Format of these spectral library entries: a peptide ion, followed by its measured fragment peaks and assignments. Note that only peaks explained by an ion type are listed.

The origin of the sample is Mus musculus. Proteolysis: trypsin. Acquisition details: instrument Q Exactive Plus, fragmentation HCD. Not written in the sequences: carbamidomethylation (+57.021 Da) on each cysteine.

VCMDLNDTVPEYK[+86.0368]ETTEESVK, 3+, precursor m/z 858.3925
129.102/450 <y1-H2O>
130.086/302 <y1-NH3>
136.076/723 <immonium Y>
147.113/531 <y1>
260.107/673 <b2>
333.213/343 <y3>
390.168/498 <internal-PEY>
407.105/903 <internal-CMD>
462.257/270 <y4>
506.177/562 <b4>
604.303/522 <internal-PEYK[+86.0368]>
619.261/264 <b5>
692.348/424 <y6>
763.363/712 <y12(2+)>
793.397/664 <y7>
922.434/999 <y8>
1136.571/534 <y9>
1299.628/636 <y10>
1428.693/194 <y11>
1525.719/746 <y12>
Confidence: strong

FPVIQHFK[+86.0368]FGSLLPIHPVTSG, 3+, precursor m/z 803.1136
110.072/781 <immonium H>
120.081/999 <immonium F>
163.071/104 <y2>
169.134/341 <internal-PV-CO>
189.087/92 <internal-TS>
197.129/358 <internal-PV>
217.134/289 <a2>
235.119/108 <internal-HP>
245.129/280 <b2>
264.120/148 <y3>
266.125/74 <internal-QH>
285.136/79 <internal-HF>
298.177/140 <internal-PVT>
344.198/129 <b3>
348.204/386 <internal-PIH>
362.207/100 <internal-FK[+86.0368]>
413.195/74 <internal-QHF>
438.272/86 <internal-PVIQ>
460.243/335 <y5>
461.290/110 <internal-LPIH>
542.305/194 <b8(2+)>
544.326/99 <internal-PIHPV>
575.333/137 <internal-PVIQH>
579.292/200 <y6-H2O>
597.296/208 <y6>
615.839/81 <b9(2+)>
678.860/85 <b11-H2O(2+)>
679.367/97 <b11-H2O(2+) 13C>
687.868/65 <b11(2+)>
694.405/80 <a6>
722.399/245 <b6>
807.440/561 <y8>
841.479/63 <a7>
869.465/142 <b7>
920.518/165 <y9>
1083.603/150 <b8>
1120.630/63 <y11>
1177.664/125 <y12>
1324.739/60 <y13>
1356.727/107 <b11-H2O>
Confidence: strong